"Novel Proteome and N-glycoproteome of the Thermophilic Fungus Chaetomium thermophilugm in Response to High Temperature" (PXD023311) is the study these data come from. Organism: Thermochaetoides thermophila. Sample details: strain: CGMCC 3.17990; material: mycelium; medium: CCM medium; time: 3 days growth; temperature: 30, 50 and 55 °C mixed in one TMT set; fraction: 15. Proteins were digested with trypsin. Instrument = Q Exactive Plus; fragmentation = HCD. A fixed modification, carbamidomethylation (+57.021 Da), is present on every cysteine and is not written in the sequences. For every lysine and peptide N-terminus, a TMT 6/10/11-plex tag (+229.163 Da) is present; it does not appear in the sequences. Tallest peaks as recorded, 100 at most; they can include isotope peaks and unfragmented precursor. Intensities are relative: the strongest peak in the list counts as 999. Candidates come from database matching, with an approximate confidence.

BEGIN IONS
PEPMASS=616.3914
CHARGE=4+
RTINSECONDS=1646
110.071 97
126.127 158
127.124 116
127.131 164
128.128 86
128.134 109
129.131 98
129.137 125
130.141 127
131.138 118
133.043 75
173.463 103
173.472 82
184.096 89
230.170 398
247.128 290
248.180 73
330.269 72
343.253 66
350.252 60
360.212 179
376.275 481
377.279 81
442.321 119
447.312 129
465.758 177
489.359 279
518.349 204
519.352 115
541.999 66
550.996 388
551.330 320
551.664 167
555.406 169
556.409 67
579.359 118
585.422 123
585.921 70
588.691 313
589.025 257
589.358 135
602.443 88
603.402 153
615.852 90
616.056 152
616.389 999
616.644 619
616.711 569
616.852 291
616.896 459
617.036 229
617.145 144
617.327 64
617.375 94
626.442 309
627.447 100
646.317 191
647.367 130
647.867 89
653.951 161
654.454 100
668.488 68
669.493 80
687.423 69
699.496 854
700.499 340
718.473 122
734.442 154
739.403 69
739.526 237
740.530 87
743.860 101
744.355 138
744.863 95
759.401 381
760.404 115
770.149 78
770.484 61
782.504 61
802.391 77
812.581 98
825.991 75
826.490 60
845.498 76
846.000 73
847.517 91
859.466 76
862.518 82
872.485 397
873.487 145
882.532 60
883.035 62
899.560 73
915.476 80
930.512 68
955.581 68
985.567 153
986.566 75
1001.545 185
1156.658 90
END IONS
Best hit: LVIALCQEHKIPLIK
Confidence in the match: 0.99
Mods: only the fixed ones
Chemical formula: C106[13C]12H203N24[15N]3O26S
Precursor error: -2.5 ppm
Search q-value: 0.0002
Protein match: 40S ribosomal protein S12 (CTHT_0070080, G0SHH9)
Residues: 76-90
Species: Chaetomium thermophilum
Peaks accounted for:
m/z 376.28: y1
m/z 489.36: y2
m/z 602.44: y3
m/z 699.50: y4
m/z 350.25: y4²⁺
m/z 812.58: y5
m/z 585.42: y6²⁺
m/z 653.95: y7²⁺
m/z 718.47: y8²⁺
m/z 782.50: y9²⁺
m/z 862.52: y10²⁺
m/z 343.25: b1
m/z 442.32: b2
m/z 555.41: b3
m/z 626.44: b4
m/z 739.53: b5
m/z 899.56: b6
m/z 1156.66: b8
m/z 647.37: b9²⁺
m/z 825.99: b10²⁺
m/z 551.00: b10³⁺
m/z 882.53: b11²⁺
m/z 588.69: b11³⁺
m/z 616.39: p⁴⁺
m/z 110.07: Imm-H
m/z 133.04: Imm-C(cam)
m/z 230.17: cleaved tag
m/z 126.13: reporter
m/z 127.12: reporter
m/z 127.13: reporter
m/z 128.13: reporter
m/z 128.13: reporter
m/z 129.13: reporter
m/z 129.14: reporter
m/z 130.14: reporter
m/z 131.14: reporter
m/z 377.28: y1 M+1
m/z 551.33: b10³⁺ M+1
m/z 551.66: b10³⁺ M+2
m/z 556.41: b3 M+1
m/z 585.92: y6²⁺ M+1
m/z 589.03: b11³⁺ M+1
m/z 589.36: b11³⁺ M+2
m/z 616.64: p⁴⁺ M+1
m/z 616.90: p⁴⁺ M+2
m/z 617.15: p⁴⁺ M+3
m/z 627.45: b4 M+1
m/z 647.87: b9²⁺ M+1
m/z 654.45: y7²⁺ M+1
m/z 700.50: y4 M+1
m/z 740.53: b5 M+1
m/z 826.49: b10²⁺ M+1
m/z 883.04: b11²⁺ M+1